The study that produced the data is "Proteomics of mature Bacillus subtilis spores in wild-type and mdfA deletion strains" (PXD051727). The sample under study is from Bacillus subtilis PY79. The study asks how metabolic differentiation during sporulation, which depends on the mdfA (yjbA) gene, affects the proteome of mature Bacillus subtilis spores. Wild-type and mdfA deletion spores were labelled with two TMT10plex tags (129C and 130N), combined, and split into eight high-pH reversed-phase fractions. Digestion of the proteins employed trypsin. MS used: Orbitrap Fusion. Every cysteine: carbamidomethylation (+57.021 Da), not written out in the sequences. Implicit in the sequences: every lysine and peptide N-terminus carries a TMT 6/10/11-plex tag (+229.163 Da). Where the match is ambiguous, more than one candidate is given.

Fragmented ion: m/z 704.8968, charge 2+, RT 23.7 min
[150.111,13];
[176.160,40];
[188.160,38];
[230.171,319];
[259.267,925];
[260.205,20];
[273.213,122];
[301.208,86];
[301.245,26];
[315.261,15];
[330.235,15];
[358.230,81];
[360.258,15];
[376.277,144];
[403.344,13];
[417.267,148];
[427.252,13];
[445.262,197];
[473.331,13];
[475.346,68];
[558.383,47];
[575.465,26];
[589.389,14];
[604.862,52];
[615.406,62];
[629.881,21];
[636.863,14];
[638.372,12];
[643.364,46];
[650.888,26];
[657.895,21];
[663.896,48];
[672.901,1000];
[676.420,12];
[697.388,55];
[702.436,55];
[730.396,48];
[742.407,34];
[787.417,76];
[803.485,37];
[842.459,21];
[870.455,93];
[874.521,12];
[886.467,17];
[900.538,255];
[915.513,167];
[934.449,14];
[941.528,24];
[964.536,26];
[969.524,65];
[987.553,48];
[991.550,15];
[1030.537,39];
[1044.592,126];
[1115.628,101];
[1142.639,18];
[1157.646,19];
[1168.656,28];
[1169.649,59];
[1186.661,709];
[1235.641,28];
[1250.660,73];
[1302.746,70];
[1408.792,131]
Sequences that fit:
* AGSPTSGM(ox)VK	99%
Molecular formula: C54[13C]8H107N13[15N]2O19S
Calculated monoisotopic mass: 1407.7797 Da
Error: -0.5 ppm
Protein match: Uncharacterized FAD-linked oxidoreductase YgaK (ygaK, Q796Y5)
Protein's organism: Bacillus subtilis
Order taken from the database: P4-T5
Peak assignments:
[150.111,13] [?];
[176.160,40] [?];
[188.160,38] [?];
[230.171,319] [tag ion];
[259.267,925] [?];
[260.205,20] [?];
[273.213,122] [a1];
[301.208,86] [b1];
[301.245,26] [?];
[315.261,15] [?];
[330.235,15] [a2];
[358.230,81] [b2];
[360.258,15] [?];
[376.277,144] [y1];
[403.344,13] [?];
[417.267,148] [a3];
[427.252,13] [b3-H2O];
[445.262,197] [b3];
[473.331,13] [?];
[475.346,68] [y2];
[558.383,47] [y3-CH4SO];
[575.465,26] [?];
[589.389,14] [?];
[604.862,52] [?];
[615.406,62] [y4-CH4SO];
[629.881,21] [?];
[636.863,14] [?];
[638.372,12] [?];
[643.364,46] [b5];
[650.888,26] [?];
[657.895,21] [?];
[663.896,48] [?];
[672.901,1000] [p-CH4SO^2];
[676.420,12] [?];
[697.388,55] [?];
[702.436,55] [y5-CH4SO];
[730.396,48] [b6];
[742.407,34] [?];
[787.417,76] [b7];
[803.485,37] [y6-CH4SO];
[842.459,21] [?];
[870.455,93] [b8-CH4SO];
[874.521,12] [?];
[886.467,17] [?];
[900.538,255] [y7-CH4SO];
[915.513,167] [?];
[934.449,14] [b8];
[941.528,24] [?];
[964.536,26] [y7];
[969.524,65] [b9-CH4SO];
[987.553,48] [?];
[991.550,15] [?];
[1030.537,39] [?];
[1044.592,126] [y9-CH4SO];
[1115.628,101] [?];
[1142.639,18] [?];
[1157.646,19] [?];
[1168.656,28] [?];
[1169.649,59] [?];
[1186.661,709] [?];
[1235.641,28] [?];
[1250.660,73] [?];
[1302.746,70] [?];
[1408.792,131] [p]